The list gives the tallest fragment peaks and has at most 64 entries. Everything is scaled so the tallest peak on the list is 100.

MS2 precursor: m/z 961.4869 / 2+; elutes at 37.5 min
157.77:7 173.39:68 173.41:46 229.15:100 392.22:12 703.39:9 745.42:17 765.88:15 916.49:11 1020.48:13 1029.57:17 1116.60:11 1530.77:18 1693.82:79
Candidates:
#1 LKDQFLGNLSGQGGDYPL (strong)
Mods: none
Chemical formula: C86H132N22O28
Monoisotopic mass: 1920.9581 Da
Precursor error: +0.6 ppm
Species: Ferrimicrobium acidiphilum
Cleavage: one end was not made by the enzyme
Fragment ions: [(229.15, "y2"), (392.22, "y3"), (745.42, "b6"), (765.88, "b15²⁺"), (916.49, "b8"), (1029.57, "b9"), (1116.60, "b10"), (1530.77, "b15"), (1693.82, "b16")]

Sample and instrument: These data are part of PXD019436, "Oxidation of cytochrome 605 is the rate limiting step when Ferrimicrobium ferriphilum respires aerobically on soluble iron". This one is from Ferrimicrobium acidiphilum DSM 19497. Sample details: run type: fraction series; strain: DSM 19497; material: cells; fraction: basic reverse phase fraction 11. The proteins were cleaved with trypsin. MS/MS on Orbitrap Fusion, fragmentation by HCD.